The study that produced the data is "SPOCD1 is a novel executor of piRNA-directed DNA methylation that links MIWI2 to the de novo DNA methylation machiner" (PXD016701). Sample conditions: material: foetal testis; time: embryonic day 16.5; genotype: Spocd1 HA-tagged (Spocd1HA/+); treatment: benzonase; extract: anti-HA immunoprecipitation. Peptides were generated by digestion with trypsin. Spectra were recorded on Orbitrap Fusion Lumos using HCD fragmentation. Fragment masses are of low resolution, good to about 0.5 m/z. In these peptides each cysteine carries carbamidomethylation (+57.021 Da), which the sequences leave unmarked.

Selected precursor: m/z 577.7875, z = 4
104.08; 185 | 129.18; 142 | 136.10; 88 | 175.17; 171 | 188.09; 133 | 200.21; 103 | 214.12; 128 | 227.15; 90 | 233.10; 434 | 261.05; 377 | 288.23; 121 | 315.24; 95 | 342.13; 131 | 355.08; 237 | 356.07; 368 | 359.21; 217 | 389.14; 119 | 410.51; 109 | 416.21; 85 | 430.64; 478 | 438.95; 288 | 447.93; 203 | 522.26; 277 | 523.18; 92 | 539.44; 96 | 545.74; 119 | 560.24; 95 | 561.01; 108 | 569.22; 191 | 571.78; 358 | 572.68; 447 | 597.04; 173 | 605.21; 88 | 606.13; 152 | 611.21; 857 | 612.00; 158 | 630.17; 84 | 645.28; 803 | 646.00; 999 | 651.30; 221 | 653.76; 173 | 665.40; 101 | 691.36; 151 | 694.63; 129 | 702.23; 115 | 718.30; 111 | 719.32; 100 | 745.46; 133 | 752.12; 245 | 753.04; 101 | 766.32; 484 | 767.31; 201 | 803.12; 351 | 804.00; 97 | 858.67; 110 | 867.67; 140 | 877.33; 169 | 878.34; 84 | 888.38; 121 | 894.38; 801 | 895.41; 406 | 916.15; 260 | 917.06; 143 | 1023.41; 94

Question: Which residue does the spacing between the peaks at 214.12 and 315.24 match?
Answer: Between the peaks lies a gap of 101.12, matching threonine (T), for which the residue mass is 101.05.

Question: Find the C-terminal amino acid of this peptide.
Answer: Arginine (R).

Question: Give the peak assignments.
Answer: 175.17 y1 +R | 416.21 y3 +IK | 691.36 y6 +SST | 539.44 y9 2+ +EEK | 597.04 y10 2+ +D | 645.28 y11 2+ +P | 430.64 y11 3+ | 702.23 y12 2+ +L | 803.12 y14 2+ +DS | 867.67 y15 2+ +E | 916.15 y16 2+ +P | 611.21 y16 3+ | 214.12 b2 +VN | 315.24 b3 +T | 888.38 b8-H2O | 745.46 y13 2+ or b13 2+ | 136.10 imm Y

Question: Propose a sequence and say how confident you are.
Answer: VNTYPEDSLPDEEKSSTIKR
ID confidence: 0.99

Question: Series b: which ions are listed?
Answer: b2 and b3.

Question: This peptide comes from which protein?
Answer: Mitogen-activated protein kinase kinase kinase kinase 5 (Map4k5, Q8BPM2), residues 398 to 417.